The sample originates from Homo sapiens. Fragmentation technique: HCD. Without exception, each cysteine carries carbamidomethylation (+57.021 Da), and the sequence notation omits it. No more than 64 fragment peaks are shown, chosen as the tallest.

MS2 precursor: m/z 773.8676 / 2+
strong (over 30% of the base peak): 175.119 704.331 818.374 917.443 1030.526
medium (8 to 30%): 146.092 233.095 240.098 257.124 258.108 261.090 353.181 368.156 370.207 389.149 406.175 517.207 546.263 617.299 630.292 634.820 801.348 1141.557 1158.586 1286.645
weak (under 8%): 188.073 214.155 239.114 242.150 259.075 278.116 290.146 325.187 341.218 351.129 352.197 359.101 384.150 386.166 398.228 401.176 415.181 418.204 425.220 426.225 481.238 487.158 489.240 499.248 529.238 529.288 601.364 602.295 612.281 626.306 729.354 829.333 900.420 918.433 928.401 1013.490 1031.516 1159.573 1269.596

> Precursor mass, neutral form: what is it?
Subtract 1.00728 from the m/z and multiply the result by 2: 1545.721 Da.

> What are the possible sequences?
- MEQQLVNSAGAQDR (prob. 99%)

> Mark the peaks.
175.119 y1; 290.146 y2; 418.204 y3; 489.240 y4; 546.263 y5; 617.299 y6; 704.331 y7; 818.374 y8; 917.443 y9; 1030.526 y10; 1158.586 y11; 1286.645 y12; 261.090 b2; 389.149 b3; 517.207 b4; 630.292 b5; 729.354 b6; 401.176 y3-NH3; 529.238 y5-NH3; 801.348 y8-NH3; 900.420 y9-NH3; 1141.557 y11-NH3; 634.820 y12-H2O++; 612.281 b5-H2O; 233.095 a2; 602.295 a5; 214.155 int. QL-CO; 240.098 int. EQ-H2O; 242.150 int. QL; 257.124 int. QQ; 258.108 int. EQ; 341.218 int. QLV; 368.156 int. EQQ-H2O; 370.207 int. QQL; 386.166 int. EQQ; 499.248 int. EQQL